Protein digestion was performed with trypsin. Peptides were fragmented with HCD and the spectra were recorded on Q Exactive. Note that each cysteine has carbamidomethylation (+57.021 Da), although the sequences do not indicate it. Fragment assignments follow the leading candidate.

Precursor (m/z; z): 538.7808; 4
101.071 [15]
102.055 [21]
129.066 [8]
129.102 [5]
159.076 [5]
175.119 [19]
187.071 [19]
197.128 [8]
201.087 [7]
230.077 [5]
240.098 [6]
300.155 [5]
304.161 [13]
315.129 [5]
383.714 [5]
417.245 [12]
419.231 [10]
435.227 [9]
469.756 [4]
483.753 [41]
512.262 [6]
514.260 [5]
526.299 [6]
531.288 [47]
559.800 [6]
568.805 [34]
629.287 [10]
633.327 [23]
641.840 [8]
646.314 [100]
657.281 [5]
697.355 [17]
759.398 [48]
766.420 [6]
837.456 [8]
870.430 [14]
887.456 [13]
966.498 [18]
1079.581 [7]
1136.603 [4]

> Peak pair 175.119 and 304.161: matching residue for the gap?
A difference of 129.042 is observed; it matches glutamine (Q) with deamidation, residue mass 129.043.

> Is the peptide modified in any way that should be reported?
Yes; deamidation on Q18.

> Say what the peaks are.
175.119 y1, 304.161 y2, 417.245 y3, 531.288 y4, 646.314 y5, 759.398 y6, 887.456 y7, 129.102 b2 2+, 766.420 b7, 383.714 b7 2+, 837.456 b8, 419.231 b8 2+, 966.498 b9, 483.753 b9 2+, 1079.581 b10, 1136.603 b11, 568.805 b11 2+, 633.327 b12 2+, 697.355 b13 2+, 514.260 y4-NH3, 629.287 y5-NH3, 870.430 y7-NH3, 435.227 y7-H2O 2+, 559.800 b11-H2O 2+, 159.076 int AD-CO, 187.071 int AD, 201.087 int AE, 230.077 int DN, 300.155 int VAE, 315.129 int GEQ, 101.071 immonium Q, 102.055 immonium E

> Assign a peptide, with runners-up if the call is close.
KKHADSVAELGEQIDNLQ[Deamidated]R
Probability: 0.99
Other candidates: none found

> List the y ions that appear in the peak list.
y1, y2, y3, y4, y5, y6 and y7.

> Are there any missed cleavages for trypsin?
2; cleavage was missed after K1 and K2.